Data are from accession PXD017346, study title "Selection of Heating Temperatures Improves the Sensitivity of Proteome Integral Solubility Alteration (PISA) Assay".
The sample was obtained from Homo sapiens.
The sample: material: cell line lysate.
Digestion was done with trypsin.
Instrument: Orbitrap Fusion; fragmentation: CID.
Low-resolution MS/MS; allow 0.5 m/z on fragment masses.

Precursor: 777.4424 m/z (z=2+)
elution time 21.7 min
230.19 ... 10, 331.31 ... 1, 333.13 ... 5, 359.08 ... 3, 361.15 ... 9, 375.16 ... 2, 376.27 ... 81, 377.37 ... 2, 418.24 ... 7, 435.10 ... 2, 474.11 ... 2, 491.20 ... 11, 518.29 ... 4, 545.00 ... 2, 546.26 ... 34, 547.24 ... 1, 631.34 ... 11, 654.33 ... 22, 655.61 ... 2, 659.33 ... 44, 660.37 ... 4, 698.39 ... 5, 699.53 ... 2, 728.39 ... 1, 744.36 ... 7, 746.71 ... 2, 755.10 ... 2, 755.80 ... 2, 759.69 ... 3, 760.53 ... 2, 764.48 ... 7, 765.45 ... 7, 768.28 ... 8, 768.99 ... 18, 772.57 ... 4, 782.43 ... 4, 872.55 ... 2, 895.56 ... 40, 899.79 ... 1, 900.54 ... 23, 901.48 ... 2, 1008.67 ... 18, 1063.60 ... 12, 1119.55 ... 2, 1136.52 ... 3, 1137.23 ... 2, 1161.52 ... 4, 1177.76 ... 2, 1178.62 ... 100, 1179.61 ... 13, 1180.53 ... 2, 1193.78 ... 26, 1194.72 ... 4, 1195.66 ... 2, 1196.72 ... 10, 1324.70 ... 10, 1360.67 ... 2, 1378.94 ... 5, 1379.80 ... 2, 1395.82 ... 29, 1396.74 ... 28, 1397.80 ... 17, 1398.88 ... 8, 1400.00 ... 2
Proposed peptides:
1) [+229.1629]-MGQIIQYDK[+229.1629] | very high, 99%
Monoisotopic mass: 1552.8689 Da
Backbone bonds with an ion: 8 of 8
From protein: Probable E3 ubiquitin-protein ligase HERC4 (HERC4, Q5GLZ8)
Location: 607-615
Organism: Homo sapiens
Precursor neutral mass: 1552.870 Da
Order not fixed by the main ion series: none
Fragment matches: b8 1178.62, y1 376.27, b4 659.33, y5 895.56, b3 546.26, y8 1193.78, b6 900.54, y3 654.33, y6 1008.67, b8 M+1 1179.61, b7 1063.60, a4 631.34, y2 491.20, b1 361.15, y4-NH3 765.45, y4-H2O 764.48, b2 418.24, a1 333.13, a3 518.29, b4 M+1 660.37, y4 782.43, b8-NH3 1161.52, y8 M+1 1194.72, b5 772.57, y7 1136.52, y7-NH3 1119.55, y1 M+1 377.37, b6 M+1 901.48, b3 M+1 547.24